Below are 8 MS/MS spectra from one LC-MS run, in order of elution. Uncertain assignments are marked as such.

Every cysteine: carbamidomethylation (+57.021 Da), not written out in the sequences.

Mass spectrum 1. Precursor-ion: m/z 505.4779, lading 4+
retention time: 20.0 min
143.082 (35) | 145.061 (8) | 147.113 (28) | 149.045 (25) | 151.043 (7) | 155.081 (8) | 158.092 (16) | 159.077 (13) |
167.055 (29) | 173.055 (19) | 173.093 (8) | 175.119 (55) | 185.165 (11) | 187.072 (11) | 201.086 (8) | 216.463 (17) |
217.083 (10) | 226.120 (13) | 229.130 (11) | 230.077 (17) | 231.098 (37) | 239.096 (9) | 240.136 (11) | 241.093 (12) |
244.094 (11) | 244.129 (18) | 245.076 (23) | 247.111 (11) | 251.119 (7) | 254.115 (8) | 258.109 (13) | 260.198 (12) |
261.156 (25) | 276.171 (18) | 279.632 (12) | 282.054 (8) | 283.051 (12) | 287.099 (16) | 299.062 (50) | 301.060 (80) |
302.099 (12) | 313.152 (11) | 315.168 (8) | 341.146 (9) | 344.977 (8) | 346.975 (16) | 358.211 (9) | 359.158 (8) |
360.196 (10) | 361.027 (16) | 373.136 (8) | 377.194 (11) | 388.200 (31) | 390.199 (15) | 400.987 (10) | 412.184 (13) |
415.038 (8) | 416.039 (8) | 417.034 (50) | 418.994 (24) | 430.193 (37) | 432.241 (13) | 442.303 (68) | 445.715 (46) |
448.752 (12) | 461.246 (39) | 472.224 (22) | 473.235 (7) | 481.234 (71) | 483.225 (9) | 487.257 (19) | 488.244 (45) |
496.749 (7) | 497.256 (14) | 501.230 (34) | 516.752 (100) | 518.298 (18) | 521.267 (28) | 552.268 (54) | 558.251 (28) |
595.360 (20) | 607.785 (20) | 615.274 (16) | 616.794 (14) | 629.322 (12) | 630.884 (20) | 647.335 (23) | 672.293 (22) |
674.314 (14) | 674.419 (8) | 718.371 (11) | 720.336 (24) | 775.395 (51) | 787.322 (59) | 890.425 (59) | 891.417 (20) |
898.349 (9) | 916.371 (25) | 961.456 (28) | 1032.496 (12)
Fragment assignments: [(147.113, "y1"), (261.156, "y3"), (390.199, "y4"), (518.298, "y5"), (647.335, "y6"), (718.371, "y7"), (775.395, "y8"), (388.200, "y8^2"), (890.425, "y9"), (445.715, "y9^2"), (961.456, "y10"), (481.234, "y10^2"), (1032.496, "y11"), (516.752, "y11^2"), (552.268, "y12^2"), (616.794, "y13^2"), (674.314, "y14^2"), (244.129, "b2"), (359.158, "b3"), (430.193, "b4"), (501.230, "b5"), (251.119, "b5^2"), (558.251, "b6"), (279.632, "b6^2"), (615.274, "b7"), (672.293, "b8"), (787.322, "b9"), (916.371, "b10"), (629.322, "y6-H2O"), (315.168, "y6-H2O^2"), (472.224, "y10-H2O^2"), (607.785, "y13-H2O^2"), (226.120, "b2-H2O"), (341.146, "b3-H2O"), (412.184, "b4-H2O"), (483.225, "b5-H2O"), (898.349, "b10-H2O"), (473.235, "a5"), (143.082, "int AA"), (145.061, "int GD-CO"), (159.077, "int DA-CO"), (173.055, "int GD"), (173.093, "int EA-CO"), (187.072, "int DA"), (201.086, "int EA"), (217.083, "int DE-CO"), (230.077, "int GGD"), (244.094, "int ADG"), (245.076, "int DE"), (258.109, "int DAA"), (287.099, "int GGGD"), (302.099, "int DDA"), (373.136, "int DDAA")]
Match: KDDAAGGGDEAAADGAEKEGGK 0.99
Calculated monoisotopic mass: 2017.8825 Da

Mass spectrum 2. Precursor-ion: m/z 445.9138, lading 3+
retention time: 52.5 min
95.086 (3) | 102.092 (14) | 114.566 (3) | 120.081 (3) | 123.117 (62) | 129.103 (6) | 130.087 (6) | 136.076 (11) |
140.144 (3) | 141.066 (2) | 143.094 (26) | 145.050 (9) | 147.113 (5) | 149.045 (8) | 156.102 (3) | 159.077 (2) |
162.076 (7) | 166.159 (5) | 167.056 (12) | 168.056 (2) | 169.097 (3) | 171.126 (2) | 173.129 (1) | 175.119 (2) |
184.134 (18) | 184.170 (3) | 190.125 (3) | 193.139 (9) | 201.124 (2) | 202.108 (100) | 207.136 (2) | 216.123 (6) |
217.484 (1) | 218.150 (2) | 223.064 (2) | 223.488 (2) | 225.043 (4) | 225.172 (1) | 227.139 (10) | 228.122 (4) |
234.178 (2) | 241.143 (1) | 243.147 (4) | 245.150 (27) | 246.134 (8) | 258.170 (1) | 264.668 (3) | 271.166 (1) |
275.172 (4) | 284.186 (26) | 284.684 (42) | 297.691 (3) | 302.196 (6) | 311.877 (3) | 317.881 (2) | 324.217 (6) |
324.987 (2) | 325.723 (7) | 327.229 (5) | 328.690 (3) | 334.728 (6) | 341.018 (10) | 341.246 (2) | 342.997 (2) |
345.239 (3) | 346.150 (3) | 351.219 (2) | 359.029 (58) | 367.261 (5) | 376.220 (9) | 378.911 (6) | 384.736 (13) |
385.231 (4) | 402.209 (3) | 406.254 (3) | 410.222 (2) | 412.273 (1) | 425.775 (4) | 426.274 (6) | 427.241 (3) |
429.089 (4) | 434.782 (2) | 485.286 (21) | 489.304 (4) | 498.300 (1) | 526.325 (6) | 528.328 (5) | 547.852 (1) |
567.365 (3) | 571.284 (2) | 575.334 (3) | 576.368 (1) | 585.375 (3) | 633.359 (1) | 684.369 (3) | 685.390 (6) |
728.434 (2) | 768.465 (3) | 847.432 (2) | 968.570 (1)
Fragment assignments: [(147.113, "y1"), (218.150, "y2"), (275.172, "y3"), (376.220, "y4"), (489.304, "y5"), (575.334, "y10^2"), (571.284, "b5"), (684.369, "b6"), (847.432, "b7"), (129.103, "y1-H2O"), (130.087, "y1-NH3"), (201.124, "y2-NH3"), (159.077, "a2"), (136.076, "Imm-Y")]
Match: ADIRDLYITGAK 0.90
Calculated monoisotopic mass: 1334.7194 Da

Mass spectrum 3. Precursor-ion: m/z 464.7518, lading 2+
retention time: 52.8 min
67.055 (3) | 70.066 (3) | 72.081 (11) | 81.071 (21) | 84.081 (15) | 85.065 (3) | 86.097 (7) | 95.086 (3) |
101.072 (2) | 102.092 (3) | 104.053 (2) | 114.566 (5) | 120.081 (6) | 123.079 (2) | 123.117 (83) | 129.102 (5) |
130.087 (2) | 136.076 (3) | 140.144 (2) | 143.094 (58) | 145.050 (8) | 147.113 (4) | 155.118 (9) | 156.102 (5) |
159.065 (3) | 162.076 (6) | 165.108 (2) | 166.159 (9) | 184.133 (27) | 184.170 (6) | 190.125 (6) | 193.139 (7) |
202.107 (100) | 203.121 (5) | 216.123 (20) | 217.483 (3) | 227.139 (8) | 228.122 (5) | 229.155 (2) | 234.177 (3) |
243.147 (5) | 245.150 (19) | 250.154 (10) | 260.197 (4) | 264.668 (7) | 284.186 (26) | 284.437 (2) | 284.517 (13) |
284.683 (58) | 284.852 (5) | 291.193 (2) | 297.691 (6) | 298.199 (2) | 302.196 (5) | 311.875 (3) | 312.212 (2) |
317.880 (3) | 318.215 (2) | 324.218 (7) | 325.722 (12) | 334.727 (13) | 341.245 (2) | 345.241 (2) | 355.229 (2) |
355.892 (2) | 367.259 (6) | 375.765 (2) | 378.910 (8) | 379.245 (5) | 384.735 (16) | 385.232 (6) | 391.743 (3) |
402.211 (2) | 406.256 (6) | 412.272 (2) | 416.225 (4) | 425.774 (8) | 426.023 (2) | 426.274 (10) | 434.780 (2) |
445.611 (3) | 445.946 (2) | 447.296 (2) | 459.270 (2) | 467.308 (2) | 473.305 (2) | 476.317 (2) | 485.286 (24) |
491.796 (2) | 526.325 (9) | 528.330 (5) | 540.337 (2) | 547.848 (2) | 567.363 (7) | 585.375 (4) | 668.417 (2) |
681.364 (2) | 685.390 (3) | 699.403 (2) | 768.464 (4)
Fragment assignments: [(147.113, "y1"), (260.197, "y2"), (129.102, "y1-H2O"), (130.087, "y1-NH3"), (681.364, "y5-NH3"), (203.121, "a2"), (72.081, "Imm-V"), (84.081, "Imm-K-NH3"), (86.097, "Imm-L/I"), (101.072, "Imm-Q"), (104.053, "Imm-M"), (120.081, "Imm-F"), (136.076, "Imm-Y")]
Match: VMQYFLK 0.55; else VMQYFIK 0.10; else none of these 0.35

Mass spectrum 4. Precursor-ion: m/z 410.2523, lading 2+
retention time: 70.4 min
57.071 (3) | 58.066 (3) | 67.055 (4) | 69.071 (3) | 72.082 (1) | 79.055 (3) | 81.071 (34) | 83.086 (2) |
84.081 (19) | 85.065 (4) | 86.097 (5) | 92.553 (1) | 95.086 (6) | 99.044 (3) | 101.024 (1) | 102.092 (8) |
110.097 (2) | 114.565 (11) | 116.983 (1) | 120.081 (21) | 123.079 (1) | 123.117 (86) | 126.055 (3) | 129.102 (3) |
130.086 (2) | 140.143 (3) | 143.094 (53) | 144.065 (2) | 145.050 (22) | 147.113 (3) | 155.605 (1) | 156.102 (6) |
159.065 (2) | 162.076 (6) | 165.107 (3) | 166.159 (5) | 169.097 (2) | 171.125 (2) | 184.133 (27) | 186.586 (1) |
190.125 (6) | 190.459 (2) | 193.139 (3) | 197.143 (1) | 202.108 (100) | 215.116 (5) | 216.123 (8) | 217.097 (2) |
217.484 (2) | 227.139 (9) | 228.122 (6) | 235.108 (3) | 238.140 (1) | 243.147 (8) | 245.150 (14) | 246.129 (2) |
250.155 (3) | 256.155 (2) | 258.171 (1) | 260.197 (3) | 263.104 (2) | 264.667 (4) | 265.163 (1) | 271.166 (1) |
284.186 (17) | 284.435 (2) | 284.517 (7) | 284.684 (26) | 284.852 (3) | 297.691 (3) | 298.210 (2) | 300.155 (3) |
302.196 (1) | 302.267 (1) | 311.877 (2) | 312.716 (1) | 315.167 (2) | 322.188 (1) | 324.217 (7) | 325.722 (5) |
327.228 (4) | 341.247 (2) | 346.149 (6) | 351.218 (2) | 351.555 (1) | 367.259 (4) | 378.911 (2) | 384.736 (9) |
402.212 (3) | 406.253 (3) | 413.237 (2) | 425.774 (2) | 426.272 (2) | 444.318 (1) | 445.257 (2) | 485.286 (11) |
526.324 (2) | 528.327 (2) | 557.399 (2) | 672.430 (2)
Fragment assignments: [(147.113, "y1"), (260.197, "y2"), (444.318, "y4"), (557.399, "y5"), (672.430, "y6"), (263.104, "b2"), (129.102, "y1-H2O"), (130.086, "y1-NH3"), (235.108, "a2"), (84.081, "Imm-K-NH3"), (86.097, "Imm-L/I"), (120.081, "Imm-F")]
Match: FDLALLK 0.90
Calculated monoisotopic mass: 818.4902 Da

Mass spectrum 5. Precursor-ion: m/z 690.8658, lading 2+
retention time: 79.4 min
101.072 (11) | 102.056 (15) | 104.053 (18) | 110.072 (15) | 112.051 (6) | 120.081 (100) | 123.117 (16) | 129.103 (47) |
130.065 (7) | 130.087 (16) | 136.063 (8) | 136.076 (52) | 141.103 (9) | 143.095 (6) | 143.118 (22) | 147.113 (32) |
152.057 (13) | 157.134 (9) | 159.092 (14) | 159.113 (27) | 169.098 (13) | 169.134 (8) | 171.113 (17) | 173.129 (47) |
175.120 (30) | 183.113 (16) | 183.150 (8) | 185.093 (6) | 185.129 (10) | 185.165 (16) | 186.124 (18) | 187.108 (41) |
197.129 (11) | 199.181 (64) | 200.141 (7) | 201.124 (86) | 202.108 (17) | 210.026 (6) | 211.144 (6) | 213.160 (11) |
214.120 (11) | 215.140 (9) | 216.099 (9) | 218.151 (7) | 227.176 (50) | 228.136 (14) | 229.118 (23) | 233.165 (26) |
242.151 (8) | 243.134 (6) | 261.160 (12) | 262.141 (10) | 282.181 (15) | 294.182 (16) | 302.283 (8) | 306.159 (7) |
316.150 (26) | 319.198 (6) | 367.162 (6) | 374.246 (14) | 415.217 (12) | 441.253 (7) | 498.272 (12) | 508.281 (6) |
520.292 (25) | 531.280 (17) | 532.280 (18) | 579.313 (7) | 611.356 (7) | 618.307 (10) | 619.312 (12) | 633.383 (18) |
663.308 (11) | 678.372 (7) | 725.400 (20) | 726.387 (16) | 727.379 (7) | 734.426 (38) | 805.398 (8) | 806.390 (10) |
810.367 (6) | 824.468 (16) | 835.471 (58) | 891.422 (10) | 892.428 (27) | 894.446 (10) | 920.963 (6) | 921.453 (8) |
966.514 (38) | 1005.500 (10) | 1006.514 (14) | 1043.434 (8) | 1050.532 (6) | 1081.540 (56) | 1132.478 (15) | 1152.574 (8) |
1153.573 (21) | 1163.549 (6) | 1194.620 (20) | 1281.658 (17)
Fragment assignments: [(175.120, "y1"), (306.159, "y2"), (520.292, "y4"), (633.383, "y5"), (734.426, "y6"), (835.471, "y7"), (966.514, "y8"), (1081.540, "y9"), (1194.620, "y10"), (1281.658, "y11"), (187.108, "b2"), (415.217, "b4"), (169.098, "b2-H2O"), (282.181, "b3-H2O"), (159.113, "a2"), (104.053, "Imm-M")]
Match: VSLDMTTLTIMR 0.99
Calculated monoisotopic mass: 1379.7153 Da
Further peaks fit a co-eluting peptide: DLSNRDSEGSALVNLGFFK [z=3] - y1 147.113, b2 229.118, y2 294.182, b3 316.150, y3 441.253, y4 498.272, y5 611.356, y6 725.400, y7 824.468

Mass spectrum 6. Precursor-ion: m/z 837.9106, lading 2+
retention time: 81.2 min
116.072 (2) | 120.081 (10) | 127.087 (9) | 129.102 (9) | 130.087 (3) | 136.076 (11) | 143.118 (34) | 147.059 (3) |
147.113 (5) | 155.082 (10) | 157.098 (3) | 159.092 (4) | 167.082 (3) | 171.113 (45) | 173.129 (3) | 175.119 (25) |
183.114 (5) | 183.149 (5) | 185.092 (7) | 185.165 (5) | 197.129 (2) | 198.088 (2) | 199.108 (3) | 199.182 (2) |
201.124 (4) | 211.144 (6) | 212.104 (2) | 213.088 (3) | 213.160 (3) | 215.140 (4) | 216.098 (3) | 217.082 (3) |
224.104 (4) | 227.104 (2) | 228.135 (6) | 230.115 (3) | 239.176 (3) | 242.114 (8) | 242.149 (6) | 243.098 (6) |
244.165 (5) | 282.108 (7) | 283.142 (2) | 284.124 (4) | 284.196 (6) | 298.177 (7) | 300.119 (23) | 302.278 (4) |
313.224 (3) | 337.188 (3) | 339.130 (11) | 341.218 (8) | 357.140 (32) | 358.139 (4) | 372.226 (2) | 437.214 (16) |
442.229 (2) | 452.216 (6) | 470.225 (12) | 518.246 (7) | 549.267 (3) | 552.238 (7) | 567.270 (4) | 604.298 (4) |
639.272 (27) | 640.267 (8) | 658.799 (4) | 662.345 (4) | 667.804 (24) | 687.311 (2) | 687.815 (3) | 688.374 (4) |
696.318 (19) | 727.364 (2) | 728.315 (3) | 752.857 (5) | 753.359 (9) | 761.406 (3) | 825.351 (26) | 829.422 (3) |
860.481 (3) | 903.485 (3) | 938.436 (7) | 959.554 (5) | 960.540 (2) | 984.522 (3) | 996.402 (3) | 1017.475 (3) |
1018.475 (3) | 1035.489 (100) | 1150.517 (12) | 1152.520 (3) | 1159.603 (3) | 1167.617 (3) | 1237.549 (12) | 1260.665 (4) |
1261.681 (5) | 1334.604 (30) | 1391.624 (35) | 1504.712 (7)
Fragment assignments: [(175.119, "y1"), (437.214, "y3"), (552.238, "y4"), (639.272, "y5"), (825.351, "y6"), (938.436, "y7"), (1035.489, "y8"), (518.246, "y8^2"), (1150.517, "y9"), (1237.549, "y10"), (1334.604, "y11"), (667.804, "y11^2"), (1391.624, "y12"), (696.318, "y12^2"), (1504.712, "y13"), (752.857, "y13^2"), (171.113, "b2"), (284.196, "b3"), (341.218, "b4"), (1017.475, "y8-H2O"), (658.799, "y11-H2O^2"), (687.311, "y12-H2O^2"), (143.118, "a2"), (313.224, "a4"), (127.087, "int GP-CO"), (155.082, "int GP"), (157.098, "int PS-CO"), (167.082, "int PS-H2O"), (183.149, "int PL-CO"), (185.092, "int PS"), (185.165, "int VI-CO"), (211.144, "int PL"), (213.088, "int DP"), (213.160, "int VI"), (224.104, "int GPS-H2O"), (242.114, "int GPS"), (282.108, "int PSD-H2O"), (300.119, "int PSD"), (357.140, "int GPSD"), (120.081, "Imm-F"), (159.092, "Imm-W"), (687.815, "y12-H2O^2 isotope"), (753.359, "y13^2 isotope"), (1018.475, "y8-H2O isotope")]
Match: AVIGPSDPLWSDFDR 0.99
Calculated monoisotopic mass: 1673.8049 Da

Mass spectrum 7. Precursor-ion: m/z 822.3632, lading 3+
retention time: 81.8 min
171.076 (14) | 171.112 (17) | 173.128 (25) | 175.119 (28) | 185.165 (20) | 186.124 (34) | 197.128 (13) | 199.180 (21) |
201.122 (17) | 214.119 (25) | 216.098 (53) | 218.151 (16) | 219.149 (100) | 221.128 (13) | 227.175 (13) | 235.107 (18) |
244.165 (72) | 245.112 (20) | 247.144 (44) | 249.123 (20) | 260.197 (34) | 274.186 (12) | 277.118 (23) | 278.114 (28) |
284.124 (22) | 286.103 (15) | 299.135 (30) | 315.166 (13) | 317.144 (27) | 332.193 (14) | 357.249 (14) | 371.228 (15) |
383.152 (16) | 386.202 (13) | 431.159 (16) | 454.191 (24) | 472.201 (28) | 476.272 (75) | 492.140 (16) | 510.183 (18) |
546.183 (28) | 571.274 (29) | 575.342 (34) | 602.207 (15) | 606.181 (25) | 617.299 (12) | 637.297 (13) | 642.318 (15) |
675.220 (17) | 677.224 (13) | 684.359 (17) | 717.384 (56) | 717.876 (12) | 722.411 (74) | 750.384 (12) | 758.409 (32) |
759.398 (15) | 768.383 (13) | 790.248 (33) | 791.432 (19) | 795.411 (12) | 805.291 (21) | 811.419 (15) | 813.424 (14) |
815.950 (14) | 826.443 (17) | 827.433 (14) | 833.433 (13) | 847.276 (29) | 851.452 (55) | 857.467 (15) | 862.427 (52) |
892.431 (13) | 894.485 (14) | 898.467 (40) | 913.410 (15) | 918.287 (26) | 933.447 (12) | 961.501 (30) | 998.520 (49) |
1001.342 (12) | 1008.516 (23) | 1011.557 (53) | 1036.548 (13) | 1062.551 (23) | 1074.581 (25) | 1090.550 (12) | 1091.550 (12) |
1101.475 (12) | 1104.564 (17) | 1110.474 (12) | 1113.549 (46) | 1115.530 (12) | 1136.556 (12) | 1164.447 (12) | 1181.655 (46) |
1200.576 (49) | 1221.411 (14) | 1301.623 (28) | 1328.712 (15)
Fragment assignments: [(260.197, "y2"), (476.272, "y4"), (575.342, "y5"), (722.411, "y6"), (851.452, "y7"), (998.520, "y8"), (1113.549, "y9"), (1200.576, "y10"), (1301.623, "y11"), (247.144, "b2"), (1164.447, "b11"), (371.228, "y3-H2O"), (833.433, "y7-H2O"), (642.318, "y11-H2O^2"), (219.149, "a2"), (284.124, "int PAD"), (317.144, "int GATS"), (431.159, "int PADM(+15.99)"), (546.183, "int PADM(+15.99)D")]
Match: FVPADM(+15.99)DEDGATSDFEFVSEIK 0.90
Calculated monoisotopic mass: 2464.0628 Da

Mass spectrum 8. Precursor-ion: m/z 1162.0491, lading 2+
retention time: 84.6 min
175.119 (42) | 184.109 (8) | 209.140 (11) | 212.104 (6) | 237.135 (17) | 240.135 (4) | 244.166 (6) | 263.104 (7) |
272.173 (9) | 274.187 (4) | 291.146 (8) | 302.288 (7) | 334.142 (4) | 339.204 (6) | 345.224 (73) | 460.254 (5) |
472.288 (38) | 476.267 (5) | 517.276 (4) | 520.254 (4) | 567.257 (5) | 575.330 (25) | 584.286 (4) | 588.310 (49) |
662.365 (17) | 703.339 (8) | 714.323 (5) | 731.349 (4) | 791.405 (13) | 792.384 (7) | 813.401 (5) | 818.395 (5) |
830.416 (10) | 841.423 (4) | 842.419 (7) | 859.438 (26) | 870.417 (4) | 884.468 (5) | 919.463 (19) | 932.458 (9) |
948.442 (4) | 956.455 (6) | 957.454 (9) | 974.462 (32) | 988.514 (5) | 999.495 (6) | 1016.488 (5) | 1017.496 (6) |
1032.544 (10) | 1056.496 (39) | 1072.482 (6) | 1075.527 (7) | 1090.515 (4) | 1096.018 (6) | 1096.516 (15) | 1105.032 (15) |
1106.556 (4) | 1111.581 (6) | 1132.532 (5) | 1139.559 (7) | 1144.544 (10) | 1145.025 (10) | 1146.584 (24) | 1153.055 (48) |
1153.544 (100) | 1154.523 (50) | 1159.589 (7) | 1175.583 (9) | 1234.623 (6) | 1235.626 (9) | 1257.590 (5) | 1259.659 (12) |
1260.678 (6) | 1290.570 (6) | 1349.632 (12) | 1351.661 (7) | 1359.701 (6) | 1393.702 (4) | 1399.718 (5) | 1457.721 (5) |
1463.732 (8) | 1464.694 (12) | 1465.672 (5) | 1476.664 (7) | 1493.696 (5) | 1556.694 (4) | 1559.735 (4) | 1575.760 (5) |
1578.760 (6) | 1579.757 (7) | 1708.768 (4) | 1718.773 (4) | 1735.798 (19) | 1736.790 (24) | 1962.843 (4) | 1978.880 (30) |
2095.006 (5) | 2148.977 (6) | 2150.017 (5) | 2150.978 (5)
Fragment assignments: [(175.119, "y1"), (274.187, "y2"), (345.224, "y3"), (460.254, "y4"), (517.276, "y5"), (588.310, "y6"), (703.339, "y7"), (859.438, "y8"), (974.462, "y9"), (1493.696, "y13"), (870.417, "y15^2"), (1056.496, "y19^2"), (1105.032, "y20^2"), (212.104, "b2"), (584.286, "b6"), (731.349, "b7"), (830.416, "b8"), (1016.488, "b9"), (1234.623, "b11"), (1349.632, "b12"), (1735.798, "b15"), (1978.880, "b18"), (2148.977, "b20"), (841.423, "y8-H2O"), (842.419, "y8-NH3"), (956.455, "y9-H2O"), (957.454, "y9-NH3"), (1072.482, "y10-NH3"), (1290.570, "y12-NH3"), (1476.664, "y13-NH3"), (2095.006, "y19-NH3"), (1096.018, "y20-H2O^2"), (1096.516, "y20-NH3^2"), (291.146, "b3-H2O"), (567.257, "b6-NH3"), (714.323, "b7-NH3"), (813.401, "b8-NH3"), (1718.773, "b15-NH3"), (184.109, "a2"), (1153.055, "prec-H2O^2"), (1153.544, "prec-NH3^2"), (334.142, "int FAD"), (520.254, "int PGFAF"), (1017.496, "b9 isotope"), (1235.626, "b11 isotope"), (1736.790, "b15 isotope")]
Match: NPPGFAFVWFADDRDAGDAVR 0.99
Calculated monoisotopic mass: 2322.0818 Da

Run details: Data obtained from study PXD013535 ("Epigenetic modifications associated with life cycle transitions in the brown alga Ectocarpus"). The biological source of the sample is Ectocarpus siliculosus. Experimental condition: strain: Ec32; material: histones from isolated nuclei; extract: acid-extracted histones, SDS-PAGE gel band, protease digest. Protease used: trypsin. The instrument was Q Exactive HF-X, and the fragmentation method was HCD.